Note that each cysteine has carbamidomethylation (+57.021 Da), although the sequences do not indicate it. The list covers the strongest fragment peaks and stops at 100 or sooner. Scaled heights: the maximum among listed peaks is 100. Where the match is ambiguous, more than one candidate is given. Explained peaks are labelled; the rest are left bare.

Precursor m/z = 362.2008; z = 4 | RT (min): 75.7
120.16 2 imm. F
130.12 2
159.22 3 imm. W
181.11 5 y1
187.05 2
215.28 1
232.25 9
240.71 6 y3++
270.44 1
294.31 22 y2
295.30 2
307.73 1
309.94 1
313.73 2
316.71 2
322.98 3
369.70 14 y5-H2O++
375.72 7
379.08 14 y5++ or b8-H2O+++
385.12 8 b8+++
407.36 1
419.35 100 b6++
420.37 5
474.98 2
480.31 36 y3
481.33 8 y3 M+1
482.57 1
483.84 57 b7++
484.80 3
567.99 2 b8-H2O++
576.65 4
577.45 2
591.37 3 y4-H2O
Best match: R[+6.0201]R[+6.0201]YSDFEWLR[+6.0201]
Confidence in the match: very high
Modifications: a heavy SILAC label on R1, a heavy SILAC label on R2 and a heavy SILAC label on R10
Chemical formula: C47[13C]18H94N20O17
Theoretical neutral mass: 1444.7710 Da
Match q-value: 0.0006
Protein: Sorting nexin-3 (SNX3, O60493)
Location: 69-78
Observed mass: 1444.774 Da
Stretches of unproven order: R1-F6

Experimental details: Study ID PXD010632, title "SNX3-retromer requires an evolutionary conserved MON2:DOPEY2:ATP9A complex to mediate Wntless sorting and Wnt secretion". The sample material stems from Homo sapiens. Experimental condition: strain: RPE-1; material: cell lysate; extract: GFP nanotrap immunoprecipitation; silac channels: GFP (light), GFP-SNX3 (medium), GFP-SNX12 (heavy). The digestion used trypsin. Measured on LTQ Orbitrap Velos (CID). Low-resolution MS/MS; allow 0.5 m/z on fragment masses.